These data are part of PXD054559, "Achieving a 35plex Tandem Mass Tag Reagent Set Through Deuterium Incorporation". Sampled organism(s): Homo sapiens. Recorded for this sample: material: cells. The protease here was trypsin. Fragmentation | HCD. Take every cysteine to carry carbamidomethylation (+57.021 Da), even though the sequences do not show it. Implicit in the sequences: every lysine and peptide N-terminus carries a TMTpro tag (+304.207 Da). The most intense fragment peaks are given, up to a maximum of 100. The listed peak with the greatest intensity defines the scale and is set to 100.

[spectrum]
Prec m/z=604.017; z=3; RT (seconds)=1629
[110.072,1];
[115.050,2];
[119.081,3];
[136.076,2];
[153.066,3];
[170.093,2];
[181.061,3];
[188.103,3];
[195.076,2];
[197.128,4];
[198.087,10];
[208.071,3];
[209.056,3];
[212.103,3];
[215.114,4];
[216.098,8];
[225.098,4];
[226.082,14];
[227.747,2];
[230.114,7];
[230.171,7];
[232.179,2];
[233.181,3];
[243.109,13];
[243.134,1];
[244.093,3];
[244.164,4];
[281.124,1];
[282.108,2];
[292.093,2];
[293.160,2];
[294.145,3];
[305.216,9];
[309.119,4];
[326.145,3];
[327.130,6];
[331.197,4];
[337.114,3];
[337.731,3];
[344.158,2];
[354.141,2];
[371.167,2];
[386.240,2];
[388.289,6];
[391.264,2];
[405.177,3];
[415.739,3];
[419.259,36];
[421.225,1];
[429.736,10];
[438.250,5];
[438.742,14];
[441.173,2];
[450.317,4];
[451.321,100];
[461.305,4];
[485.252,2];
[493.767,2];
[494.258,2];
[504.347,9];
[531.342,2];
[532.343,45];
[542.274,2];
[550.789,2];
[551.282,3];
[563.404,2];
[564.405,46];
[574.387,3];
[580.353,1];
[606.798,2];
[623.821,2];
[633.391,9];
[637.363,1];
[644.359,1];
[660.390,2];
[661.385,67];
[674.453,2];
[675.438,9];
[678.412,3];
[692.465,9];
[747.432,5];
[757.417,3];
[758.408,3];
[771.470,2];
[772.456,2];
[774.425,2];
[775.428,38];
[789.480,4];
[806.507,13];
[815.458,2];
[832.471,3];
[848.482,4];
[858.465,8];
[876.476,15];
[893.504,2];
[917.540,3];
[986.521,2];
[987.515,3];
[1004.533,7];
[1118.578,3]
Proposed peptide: NLENTQNQIK
Assignment confidence: firm
PTMs: only the fixed ones | Molecular formula: C65[13C]14H134N18[15N]4O25 | Explained intensity: 74% | Backbone bonds with an ion: 9 of 9 | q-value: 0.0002 | Protein match: Uveal autoantigen with coiled-coil domains and ankyrin repeats (UACA, Q9BZF9) | Location: 910-919 | Taxon: Homo sapiens | Measured neutral mass: 1809.029 Da
Assigned peaks: 451.321 -> y1, 661.385 -> b3, 564.405 -> y2, 532.343 -> b2, 775.428 -> b4, 419.259 -> b1, 876.476 -> b5, 226.082 -> int(EN-H2O), 806.507 -> y4, 243.109 -> int(QN), 198.087 -> int(NT-H2O), 504.347 -> a2, 305.216 -> cleaved tag, 692.465 -> y3, 633.391 -> a3, 675.438 -> y3-NH3, 858.465 -> b5-H2O, 216.098 -> int(NT), 230.114 -> int(TQ), 1004.533 -> b6, 747.432 -> a4, 215.114 -> int(QN-CO), 848.482 -> a5, 789.480 -> y4-NH3, 188.103 -> int(NT-CO), 326.145 -> int(NTQ-H2O), 244.093 -> int(EN), 1118.578 -> b7, 917.540 -> y5-NH3, 212.103 -> int(TQ-H2O), 758.408 -> b4-NH3, 757.417 -> b4-H2O, 987.515 -> b6-NH3, 674.453 -> y3-H2O, 344.158 -> int(NTQ), 986.521 -> b6-H2O, 371.167 -> int(QNQ), 391.264 -> a1, 644.359 -> b3-NH3, 243.134 -> int(LE)